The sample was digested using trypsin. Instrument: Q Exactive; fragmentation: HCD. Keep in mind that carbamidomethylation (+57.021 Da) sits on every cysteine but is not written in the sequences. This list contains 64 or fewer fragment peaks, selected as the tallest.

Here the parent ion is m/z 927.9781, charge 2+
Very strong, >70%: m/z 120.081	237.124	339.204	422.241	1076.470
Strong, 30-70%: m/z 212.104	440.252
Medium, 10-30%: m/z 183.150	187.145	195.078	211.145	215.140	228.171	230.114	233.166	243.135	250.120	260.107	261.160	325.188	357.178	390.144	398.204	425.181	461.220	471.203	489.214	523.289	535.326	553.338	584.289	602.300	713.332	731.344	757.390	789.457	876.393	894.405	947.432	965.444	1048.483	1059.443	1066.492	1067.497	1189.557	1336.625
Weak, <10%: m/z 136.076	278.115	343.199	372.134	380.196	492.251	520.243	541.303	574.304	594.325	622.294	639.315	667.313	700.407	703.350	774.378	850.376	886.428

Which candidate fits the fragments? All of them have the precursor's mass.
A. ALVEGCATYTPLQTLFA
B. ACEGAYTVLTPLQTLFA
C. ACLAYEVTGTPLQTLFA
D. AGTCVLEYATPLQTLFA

Candidate D, AGTCVLEYATPLQTLFA. Matches among the b and y ions: 4 for A, 4 for B, 4 for C and 10 for D.

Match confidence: almost certain, 99%
Interpreted peaks: y2+ = 237.12, y7+ = 789.46, b3+ = 230.11, b4+ = 390.14, b5+ = 489.21, b6+ = 602.30, b7+ = 731.34, b8+ = 894.41, b9+ = 965.44, b10+ = 1066.49, b3-H2O+ = 212.10, b4-H2O+ = 372.13, b5-H2O+ = 471.20, b6-H2O+ = 584.29, b7-H2O+ = 713.33, b8-H2O+ = 876.39, b9-H2O+ = 947.43, b10-H2O+ = 1048.48, a5+ = 461.22, a6+ = 574.30, a7+ = 703.35, internal LQT-H2O = 325.19, internal PLQ = 339.20, internal LQT = 343.20, internal TPLQ = 440.25, internal PLQTL = 553.34, internal PLQTLF = 700.41, immonium F = 120.08, immonium Y = 136.08, b10+ isotope = 1067.50